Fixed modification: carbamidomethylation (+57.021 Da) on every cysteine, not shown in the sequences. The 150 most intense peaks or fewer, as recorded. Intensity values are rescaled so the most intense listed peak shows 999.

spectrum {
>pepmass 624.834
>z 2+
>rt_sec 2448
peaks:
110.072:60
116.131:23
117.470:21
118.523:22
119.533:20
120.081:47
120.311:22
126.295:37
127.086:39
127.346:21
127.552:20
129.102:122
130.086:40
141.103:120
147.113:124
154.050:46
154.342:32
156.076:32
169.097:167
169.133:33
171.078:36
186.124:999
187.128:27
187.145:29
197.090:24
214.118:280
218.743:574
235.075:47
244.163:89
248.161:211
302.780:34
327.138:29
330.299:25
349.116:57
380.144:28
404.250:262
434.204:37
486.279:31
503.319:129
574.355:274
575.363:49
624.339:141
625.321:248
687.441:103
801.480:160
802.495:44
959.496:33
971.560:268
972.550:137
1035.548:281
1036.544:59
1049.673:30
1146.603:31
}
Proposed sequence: NVSM(+15.99)NIAVGVTK
Certainty: confident
Also possible: none
Modifications: oxidation on M4
Elemental formula: C52H93N15O18S
Monoisotopic mass: 1247.6544 Da
Matched intensity: 55%
Backbone bonds with an ion: 8 of 11
Protein's organism: Drosophila melanogaster
Stretches of unproven order: N1-V2, S3-M4, G9-V10
Fragment matches:
* 129.10 = y1-H2O
* 130.09 = y1-NH3
* 147.11 = y1
* 186.12 = a2
* 187.13 = a2 isotope
* 197.09 = b2-NH3
* 214.12 = b2
* 235.08 = internal-SM(+15.99)
* 248.16 = y2
* 349.12 = internal-SM(+15.99)N
* 404.25 = y4
* 503.32 = y5
* 574.36 = y6
* 575.36 = y6 isotope
* 687.44 = y7
* 801.48 = y8
* 1035.55 = y10
* 1036.54 = y10 isotope

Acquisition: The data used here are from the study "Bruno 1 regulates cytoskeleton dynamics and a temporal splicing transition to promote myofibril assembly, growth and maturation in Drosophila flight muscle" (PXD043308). The analysed material came from Drosophila melanogaster. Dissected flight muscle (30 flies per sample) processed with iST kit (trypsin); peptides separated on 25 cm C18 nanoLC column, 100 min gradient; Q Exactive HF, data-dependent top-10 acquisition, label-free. The sample: material: flight muscle. The digestion used trypsin. MS instrument: Q Exactive HF | fragmentation: HCD.